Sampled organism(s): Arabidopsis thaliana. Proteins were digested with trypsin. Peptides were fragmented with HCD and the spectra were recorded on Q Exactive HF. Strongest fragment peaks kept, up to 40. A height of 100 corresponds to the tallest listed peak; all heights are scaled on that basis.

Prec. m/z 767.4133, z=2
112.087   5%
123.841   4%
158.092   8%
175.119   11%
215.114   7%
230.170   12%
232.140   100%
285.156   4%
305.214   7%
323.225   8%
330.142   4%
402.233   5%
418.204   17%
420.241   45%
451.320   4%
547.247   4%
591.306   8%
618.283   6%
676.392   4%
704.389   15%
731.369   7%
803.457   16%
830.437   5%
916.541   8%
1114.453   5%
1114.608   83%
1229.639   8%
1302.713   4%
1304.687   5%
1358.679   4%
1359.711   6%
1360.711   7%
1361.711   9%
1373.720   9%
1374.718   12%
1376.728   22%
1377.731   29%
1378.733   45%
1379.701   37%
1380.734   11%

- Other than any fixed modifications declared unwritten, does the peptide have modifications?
  Yes, modified as follows: a TMTpro tag on the N-terminus.

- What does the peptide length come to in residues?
  12 amino acid residues.

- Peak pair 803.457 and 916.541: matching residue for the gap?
  Observed 113.084, residue mass 113.084, matched to leucine or isoleucine (L/I).

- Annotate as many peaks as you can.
    175.119 y1 +R
  232.140 y2 +G
  418.204 y4 +AD
  547.247 y5 +E
  618.283 y6 +A
  731.369 y7 +L
  830.437 y8 +V
  420.241 b1 +[+304.2071]-D
  591.306 b3 +GN
  704.389 b4 +L
  803.457 b5 +V
  916.541 b6 +L
  1359.711 b11
  158.092 y1-NH3
  215.114 y2-NH3
  330.142 y3-NH3
  676.392 a4
  285.156 int(GNL)
  112.087 Imm-R-NH3
  305.214 tag ion
  1360.711 b11 isotope
  1361.711 b11 2nd isotope

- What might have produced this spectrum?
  {"[+304.2071]-DGNLVLAEADGR": "confident, 99%"}

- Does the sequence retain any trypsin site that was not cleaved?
  Zero missed sites.